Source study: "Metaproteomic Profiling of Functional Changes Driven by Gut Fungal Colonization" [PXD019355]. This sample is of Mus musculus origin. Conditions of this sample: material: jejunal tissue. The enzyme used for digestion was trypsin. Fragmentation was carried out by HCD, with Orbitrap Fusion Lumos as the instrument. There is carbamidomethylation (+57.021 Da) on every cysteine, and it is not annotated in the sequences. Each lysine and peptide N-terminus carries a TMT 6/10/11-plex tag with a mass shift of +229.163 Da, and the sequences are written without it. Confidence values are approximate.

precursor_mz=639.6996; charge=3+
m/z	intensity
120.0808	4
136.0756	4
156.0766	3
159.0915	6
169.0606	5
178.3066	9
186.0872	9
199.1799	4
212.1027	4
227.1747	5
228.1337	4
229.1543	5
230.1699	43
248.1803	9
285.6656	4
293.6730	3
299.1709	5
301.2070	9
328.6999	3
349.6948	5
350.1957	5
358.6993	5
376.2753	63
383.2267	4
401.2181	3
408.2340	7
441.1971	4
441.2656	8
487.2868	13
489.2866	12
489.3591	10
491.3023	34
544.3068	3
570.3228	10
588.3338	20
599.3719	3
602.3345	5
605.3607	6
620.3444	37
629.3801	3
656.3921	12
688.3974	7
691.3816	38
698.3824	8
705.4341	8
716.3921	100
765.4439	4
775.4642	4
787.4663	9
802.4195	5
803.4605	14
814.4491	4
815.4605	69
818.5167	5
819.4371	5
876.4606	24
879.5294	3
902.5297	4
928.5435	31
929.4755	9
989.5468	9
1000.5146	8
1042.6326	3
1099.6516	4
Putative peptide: AWTQVLLGQAEDK
Confidence in the match: confident
Not ruled out: none close
Modifications: only the fixed ones
Calculated mass: 1916.0773 Da
Share of listed intensity explained: 73%
Source protein: Cytoplasmic dynein 1 heavy chain 1 (Dync1h1, Q9JHU4)
Position in protein: 919-931
Protein's organism: Mus musculus
Precursor neutral mass: 1916.077 Da
Residues whose order the peaks leave open: none
Explained peaks:
| m/z | ion |
|---|---|
| 716.3921 | b4 |
| 815.4605 | b5 |
| 376.2753 | y1 |
| 230.1699 | whole tag |
| 691.3816 | y4 |
| 620.3444 | y3 |
| 491.3023 | y2 |
| 928.5435 | b6 |
| 876.4606 | y6 |
| 588.3338 | b3 |
| 487.2868 | b2 |
| 570.3228 | b3-H2O |
| 787.4663 | a5 |
| 186.0872 | int GQ |
| 301.2070 | b1 |
| 989.5468 | y7 |
| 698.3824 | b4-H2O |
| 688.3974 | a4 |
| 159.0915 | Imm-W |
| 819.4371 | y5 |
| 227.1747 | int LL |
| 299.1709 | int LGQ |
| 602.3345 | y3-H2O |
| 802.4195 | y5-NH3 |
| 199.1799 | int LL-CO |
| 228.1337 | int QV |
| 401.2181 | y5-H2O²⁺ |